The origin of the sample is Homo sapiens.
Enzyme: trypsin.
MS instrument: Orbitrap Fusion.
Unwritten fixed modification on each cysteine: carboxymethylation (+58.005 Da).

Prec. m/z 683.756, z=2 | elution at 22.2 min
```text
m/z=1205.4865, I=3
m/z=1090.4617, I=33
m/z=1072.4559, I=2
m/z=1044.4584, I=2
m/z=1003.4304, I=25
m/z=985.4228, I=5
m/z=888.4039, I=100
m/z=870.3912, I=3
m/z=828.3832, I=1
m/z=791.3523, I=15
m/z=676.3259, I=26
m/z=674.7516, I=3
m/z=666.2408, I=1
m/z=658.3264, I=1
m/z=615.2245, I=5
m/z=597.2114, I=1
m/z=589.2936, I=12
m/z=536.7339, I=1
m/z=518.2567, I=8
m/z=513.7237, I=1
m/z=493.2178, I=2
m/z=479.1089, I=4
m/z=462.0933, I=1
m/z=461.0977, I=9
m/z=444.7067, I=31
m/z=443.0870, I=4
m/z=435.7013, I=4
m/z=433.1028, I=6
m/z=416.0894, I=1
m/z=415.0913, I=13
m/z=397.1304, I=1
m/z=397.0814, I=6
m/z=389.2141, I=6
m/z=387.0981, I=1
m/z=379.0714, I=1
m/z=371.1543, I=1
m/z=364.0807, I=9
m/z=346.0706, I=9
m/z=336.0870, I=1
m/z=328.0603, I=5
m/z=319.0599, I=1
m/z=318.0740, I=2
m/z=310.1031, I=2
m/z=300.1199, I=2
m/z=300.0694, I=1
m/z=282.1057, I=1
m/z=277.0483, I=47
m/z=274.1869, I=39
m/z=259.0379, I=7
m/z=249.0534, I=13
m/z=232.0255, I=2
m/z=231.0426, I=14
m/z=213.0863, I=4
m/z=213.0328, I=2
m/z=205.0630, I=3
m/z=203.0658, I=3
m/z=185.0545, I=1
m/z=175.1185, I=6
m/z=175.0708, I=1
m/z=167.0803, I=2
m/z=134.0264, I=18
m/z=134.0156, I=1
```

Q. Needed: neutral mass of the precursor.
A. Result 1365.497 Da; calc: (m/z − 1.00728) × 2.

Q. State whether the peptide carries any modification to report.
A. Yes - formylation on S4.

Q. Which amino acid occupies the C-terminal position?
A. R (arginine).

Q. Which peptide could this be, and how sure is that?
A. CDSS(fo)PDSAEDVR, probable, 90%

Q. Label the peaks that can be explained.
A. 134.0264 [a(1)+], 175.0708 [internal DS-CO], 175.1185 [y(1)+], 185.0545 [internal DS-H2O], 203.0658 [internal DS], 213.0863 [internal S(fo)P], 249.0534 [a(2)+], 259.0379 [b(2)-H2O+], 274.1869 [y(2)+], 277.0483 [b(2)+], 282.1057 [internal SS(fo)P-H2O], 300.1199 [internal SS(fo)P], 336.0870 [a(3)+], 346.0706 [b(3)-H2O+], 364.0807 [b(3)+], 371.1543 [internal PDSA], 389.2141 [y(3)+], 435.7013 [y(8)-H2O++], 444.7067 [y(8)++], 461.0977 [b(4)-H2O+], 479.1089 [b(4)+], 493.2178 [y(9)-H2O++], 518.2567 [y(4)+], 536.7339 [y(10)-H2O++], 589.2936 [y(5)+], 615.2245 [internal PDSAED], 674.7516 [prec-H2O++], 676.3259 [y(6)+], 791.3523 [y(7)+], 870.3912 [y(8)-H2O+], 888.4039 [y(8)+], 985.4228 [y(9)-H2O+], 1003.4304 [y(9)+], 1072.4559 [y(10)-H2O+], 1090.4617 [y(10)+], 1205.4865 [y(11)+]

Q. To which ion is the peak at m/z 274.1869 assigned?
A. The identity of the m/z 274.1869 peak is y(2)+: the last 2 residues (VR), charge 1+.

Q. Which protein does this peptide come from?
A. Alpha-2-HS-glycoprotein (AHSG, P02765), residues 132 to 143; number of other genes with the same peptide: 1.

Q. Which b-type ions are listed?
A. b2, b3 and b4.

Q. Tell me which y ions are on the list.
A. y1, y2, y3, y4, y5, y6, y7, y8, y9, y10 and y11.